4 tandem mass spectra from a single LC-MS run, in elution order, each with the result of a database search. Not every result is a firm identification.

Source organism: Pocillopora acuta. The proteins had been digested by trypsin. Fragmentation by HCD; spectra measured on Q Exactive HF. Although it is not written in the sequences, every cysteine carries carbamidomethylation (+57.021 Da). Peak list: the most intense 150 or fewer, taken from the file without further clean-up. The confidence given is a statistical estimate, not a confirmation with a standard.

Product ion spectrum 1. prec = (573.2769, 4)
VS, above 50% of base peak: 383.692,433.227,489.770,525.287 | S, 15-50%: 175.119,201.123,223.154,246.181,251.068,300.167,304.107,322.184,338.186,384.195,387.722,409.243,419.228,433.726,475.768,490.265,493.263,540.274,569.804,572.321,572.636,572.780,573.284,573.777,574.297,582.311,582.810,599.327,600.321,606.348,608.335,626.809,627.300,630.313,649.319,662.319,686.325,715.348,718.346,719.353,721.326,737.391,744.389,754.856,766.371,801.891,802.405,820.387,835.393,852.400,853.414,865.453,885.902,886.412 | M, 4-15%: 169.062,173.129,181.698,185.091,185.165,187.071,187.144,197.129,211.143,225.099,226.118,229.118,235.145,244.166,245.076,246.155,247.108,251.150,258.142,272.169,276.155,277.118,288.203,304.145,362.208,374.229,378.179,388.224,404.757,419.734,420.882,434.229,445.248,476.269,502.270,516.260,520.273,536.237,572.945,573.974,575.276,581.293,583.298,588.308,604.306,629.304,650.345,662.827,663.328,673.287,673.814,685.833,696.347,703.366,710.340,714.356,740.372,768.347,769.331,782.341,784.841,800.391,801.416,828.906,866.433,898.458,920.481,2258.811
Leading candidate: RQAHLCVLANNCDEAQYVK isolated at M+1
Assignment confidence: 95%
Alternative assignments: n/a
Share of listed intensity explained: 32% | Observed mass: 2289.078 Da (M+1 peak) | Order not fixed by the main ion series: R1-H4, N11-C12, A15-Q16, V18-K19
Ion assignments:
  246.181 y2
  383.692 b6²⁺
  384.195 b6²⁺ isotope
  409.243 y3
  433.227 b7²⁺
  433.726 b7²⁺ isotope
  434.229 b7²⁺ 2nd isotope
  489.770 b8²⁺
  493.263 b4
  520.273 y4-NH3
  525.287 b9²⁺
  582.311 b10²⁺
  582.810 b10²⁺ isotope
  606.348 b5
  608.335 y5
  630.313 b11-H2O²⁺
  710.340 b12-H2O²⁺
  737.391 y6
  766.371 b6
  768.347 b13-NH3²⁺
  835.393 y7-NH3
  852.400 y7
  865.453 b7

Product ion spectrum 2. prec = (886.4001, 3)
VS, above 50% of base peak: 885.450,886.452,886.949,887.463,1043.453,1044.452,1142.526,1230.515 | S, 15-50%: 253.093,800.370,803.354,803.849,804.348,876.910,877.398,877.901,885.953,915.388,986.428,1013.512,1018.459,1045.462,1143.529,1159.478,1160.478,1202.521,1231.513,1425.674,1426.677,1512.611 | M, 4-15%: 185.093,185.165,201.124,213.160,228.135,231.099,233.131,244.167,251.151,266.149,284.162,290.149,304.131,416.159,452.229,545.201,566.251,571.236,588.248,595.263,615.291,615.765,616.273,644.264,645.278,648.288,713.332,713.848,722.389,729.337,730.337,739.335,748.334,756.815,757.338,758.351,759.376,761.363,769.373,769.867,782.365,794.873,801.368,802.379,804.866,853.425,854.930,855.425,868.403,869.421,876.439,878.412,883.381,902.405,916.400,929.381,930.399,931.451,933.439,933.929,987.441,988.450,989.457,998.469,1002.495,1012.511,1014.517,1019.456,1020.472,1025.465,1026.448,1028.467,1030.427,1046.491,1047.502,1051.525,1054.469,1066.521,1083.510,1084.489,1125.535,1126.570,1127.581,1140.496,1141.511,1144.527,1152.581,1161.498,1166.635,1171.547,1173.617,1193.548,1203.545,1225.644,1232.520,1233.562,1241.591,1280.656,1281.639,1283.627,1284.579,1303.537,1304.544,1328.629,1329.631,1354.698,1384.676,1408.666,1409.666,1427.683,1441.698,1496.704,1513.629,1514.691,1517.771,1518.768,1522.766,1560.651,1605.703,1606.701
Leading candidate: GTNCEVQIFPCDSKPCLNGAACR isolated at M+3
Assignment confidence: 35%
Alternative assignments: n/a
Observed mass: 2656.178 Da (M+3 peak)
Ion assignments:
  648.288 y6
  761.363 y7
  803.354 y14²⁺
  803.849 y14²⁺ isotope
  804.348 y14²⁺ 2nd isotope
  902.405 b8
  933.439 y16²⁺
  1018.459 y9
  1019.456 y9 isotope
  1233.562 y11
  1605.703 y14
  1606.701 y14 isotope

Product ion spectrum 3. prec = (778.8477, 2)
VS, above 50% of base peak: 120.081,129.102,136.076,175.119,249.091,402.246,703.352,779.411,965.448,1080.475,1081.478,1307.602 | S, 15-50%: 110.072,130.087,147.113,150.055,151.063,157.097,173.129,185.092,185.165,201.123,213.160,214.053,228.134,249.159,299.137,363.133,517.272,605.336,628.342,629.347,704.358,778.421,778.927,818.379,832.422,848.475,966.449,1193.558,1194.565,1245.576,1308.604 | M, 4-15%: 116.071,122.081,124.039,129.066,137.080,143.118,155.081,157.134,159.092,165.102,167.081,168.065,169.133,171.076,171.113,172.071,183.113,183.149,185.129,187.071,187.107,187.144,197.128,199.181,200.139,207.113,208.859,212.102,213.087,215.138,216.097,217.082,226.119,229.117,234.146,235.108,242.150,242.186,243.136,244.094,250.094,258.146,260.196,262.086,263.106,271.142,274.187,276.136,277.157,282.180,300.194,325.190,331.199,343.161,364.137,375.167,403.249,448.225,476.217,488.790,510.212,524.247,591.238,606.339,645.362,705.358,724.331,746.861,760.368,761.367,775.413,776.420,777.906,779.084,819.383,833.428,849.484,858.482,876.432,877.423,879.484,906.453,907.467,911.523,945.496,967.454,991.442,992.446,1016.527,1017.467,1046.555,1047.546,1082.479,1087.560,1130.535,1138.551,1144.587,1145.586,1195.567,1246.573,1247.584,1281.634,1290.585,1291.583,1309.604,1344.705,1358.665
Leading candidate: TM(+15.99)NLDFDWDGAVR isolated at M+1
Assignment confidence: 99%
Alternative assignments: n/a
Share of listed intensity explained: 42% | Observed mass: 1555.681 Da (M+1 peak) | Order not fixed by the main ion series: T1-M2, G10-A11
Ion assignments:
  120.081 imm. F
  159.092 imm. W
  175.119 y1
  185.092 b2-CH4SO
  228.134 internal GAV
  244.094 internal DGA
  249.091 b2
  250.094 b2 isotope
  274.187 y2
  299.137 b3-CH4SO
  343.161 internal NLD
  363.133 b3
  364.137 b3 isotope
  375.167 internal M(+15.99)NL
  402.246 y4
  403.249 y4 isotope
  448.225 a4
  476.217 b4
  517.272 y5
  591.238 b5
  703.352 y6
  704.358 y6 isotope
  705.358 y6 2nd isotope
  818.379 y7
  819.383 y7 isotope
  965.448 y8
  966.449 y8 isotope
  967.454 y8 2nd isotope
  1080.475 y9
  1081.478 y9 isotope
  1082.479 y9 2nd isotope
  1193.558 y10
  1194.565 y10 isotope
  1195.567 y10 2nd isotope
  1290.585 y11-NH3
  1291.583 y11-NH3 isotope
  1307.602 y11
  1308.604 y11 isotope
  1309.604 y11 2nd isotope

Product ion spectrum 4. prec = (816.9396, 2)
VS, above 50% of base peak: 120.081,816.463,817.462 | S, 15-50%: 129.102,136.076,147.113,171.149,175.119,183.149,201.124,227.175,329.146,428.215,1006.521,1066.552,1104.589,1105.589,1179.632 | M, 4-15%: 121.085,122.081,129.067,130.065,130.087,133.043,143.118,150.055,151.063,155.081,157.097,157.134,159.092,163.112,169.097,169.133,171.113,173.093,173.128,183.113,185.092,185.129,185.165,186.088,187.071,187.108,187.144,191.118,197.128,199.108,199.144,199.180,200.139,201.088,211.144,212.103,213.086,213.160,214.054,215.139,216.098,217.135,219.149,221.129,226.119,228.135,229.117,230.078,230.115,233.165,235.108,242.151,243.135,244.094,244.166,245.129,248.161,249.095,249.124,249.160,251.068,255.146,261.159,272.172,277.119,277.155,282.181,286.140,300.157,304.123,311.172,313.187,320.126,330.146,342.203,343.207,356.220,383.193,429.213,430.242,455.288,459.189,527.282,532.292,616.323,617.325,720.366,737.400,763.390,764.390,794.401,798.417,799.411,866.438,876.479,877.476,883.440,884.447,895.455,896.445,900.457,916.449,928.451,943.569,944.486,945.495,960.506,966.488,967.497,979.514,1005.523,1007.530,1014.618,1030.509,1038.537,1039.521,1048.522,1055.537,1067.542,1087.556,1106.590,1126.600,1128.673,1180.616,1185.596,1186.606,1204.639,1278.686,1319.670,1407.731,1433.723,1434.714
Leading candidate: VVNDVVELFWSAPR isolated at M+2
Assignment confidence: 99%
Alternative assignments: n/a
Share of listed intensity explained: 28% | Observed mass: 1631.865 Da (M+2 peak) | Order not fixed by the main ion series: S11-A12
Ion assignments:
  120.081 imm. F
  121.085 imm. F isotope
  159.092 imm. W
  171.149 a2
  175.119 y1
  199.144 b2
  255.146 y2-NH3
  272.172 y2
  313.187 b3
  329.146 internal VND
  330.146 internal VND isotope
  342.203 internal VEL
  428.215 b4
  430.242 y4
  527.282 b5
  616.323 y5
  617.325 y5 isotope
  763.390 y6
  764.390 y6 isotope
  876.479 y7
  877.476 y7 isotope
  1005.523 y8
  1006.521 y8 isotope
  1007.530 y8 2nd isotope
  1087.556 y9-NH3
  1104.589 y9
  1105.589 y9 isotope
  1106.590 y9 2nd isotope